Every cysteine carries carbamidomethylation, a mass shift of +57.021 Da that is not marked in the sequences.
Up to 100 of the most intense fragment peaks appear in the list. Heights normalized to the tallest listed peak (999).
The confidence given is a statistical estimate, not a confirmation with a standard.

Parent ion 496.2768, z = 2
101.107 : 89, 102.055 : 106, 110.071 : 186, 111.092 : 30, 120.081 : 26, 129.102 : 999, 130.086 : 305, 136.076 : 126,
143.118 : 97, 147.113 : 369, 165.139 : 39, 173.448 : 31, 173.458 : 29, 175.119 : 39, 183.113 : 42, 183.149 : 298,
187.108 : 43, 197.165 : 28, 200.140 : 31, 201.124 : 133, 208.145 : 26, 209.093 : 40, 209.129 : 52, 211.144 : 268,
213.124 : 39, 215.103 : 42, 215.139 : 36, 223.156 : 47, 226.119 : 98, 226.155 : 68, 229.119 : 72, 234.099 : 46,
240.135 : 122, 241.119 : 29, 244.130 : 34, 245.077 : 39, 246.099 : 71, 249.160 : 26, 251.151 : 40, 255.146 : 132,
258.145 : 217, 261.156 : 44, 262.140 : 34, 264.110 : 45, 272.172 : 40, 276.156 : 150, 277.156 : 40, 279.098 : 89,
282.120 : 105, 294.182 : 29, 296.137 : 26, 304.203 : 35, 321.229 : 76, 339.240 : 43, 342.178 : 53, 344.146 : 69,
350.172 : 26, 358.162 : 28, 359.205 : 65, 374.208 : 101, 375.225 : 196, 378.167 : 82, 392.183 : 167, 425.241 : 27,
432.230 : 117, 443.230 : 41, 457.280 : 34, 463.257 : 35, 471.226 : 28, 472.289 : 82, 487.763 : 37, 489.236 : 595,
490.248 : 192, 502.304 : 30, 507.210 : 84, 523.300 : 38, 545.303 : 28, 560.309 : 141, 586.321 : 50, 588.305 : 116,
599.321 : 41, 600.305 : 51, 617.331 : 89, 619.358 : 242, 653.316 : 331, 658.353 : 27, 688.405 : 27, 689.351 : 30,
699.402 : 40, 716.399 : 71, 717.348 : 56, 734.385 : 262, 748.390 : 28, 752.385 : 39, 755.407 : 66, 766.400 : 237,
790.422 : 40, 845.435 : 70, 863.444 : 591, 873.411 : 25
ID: KPLYDVEK
Confidence: 99%
Modifications: none
Bonds covered: 7 of 7
Measured neutral mass: 990.539 Da
Stretches of unproven order: none
Fragment assignments: y1-H2O at 129.102 | int. PLYD at 489.236 | y7 at 863.444 | y1 at 147.113 | y5 at 653.316 | y1-NH3 at 130.086 | y6 at 766.400 | y2-H2O at 258.145 | y3 at 375.225 | y4 at 490.248 | int. LYD at 392.183 | y2 at 276.156 | immonium Y at 136.076 | y7++ at 432.230 | int. PLYDV at 588.305 | immonium E at 102.055 | int. PLY at 374.208 | a1 at 101.107 | b5 at 617.331 | int. YDVE at 507.210 | int. YDV at 378.167 | b3-H2O at 321.229 | b6 at 716.399 | b7 at 845.435 | int. DVE at 344.146 | b2 at 226.155 | int. PLYDVE at 717.348 | b2-NH3 at 209.129 | b5-NH3 at 600.305 | b3 at 339.240 | b5-H2O at 599.321 | precursor-NH3++ at 487.763 | b4 at 502.304 | y6-H2O at 748.390 | a6 at 688.405 | b2-H2O at 208.145
Looks chimeric with: KVTGHPIPAEVSPR, 3+, precursor 496.62. Ions: y1 at 175.119 | y2 at 272.172 | y3 at 359.205 | b5 at 523.300 | y6 at 658.353 | y7 at 755.407

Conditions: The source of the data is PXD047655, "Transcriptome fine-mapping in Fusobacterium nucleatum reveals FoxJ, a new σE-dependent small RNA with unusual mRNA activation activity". The material is from Fusobacterium nucleatum subsp. nucleatum ATCC 23726. The protease used was trypsin. Setup: Orbitrap Fusion, HCD.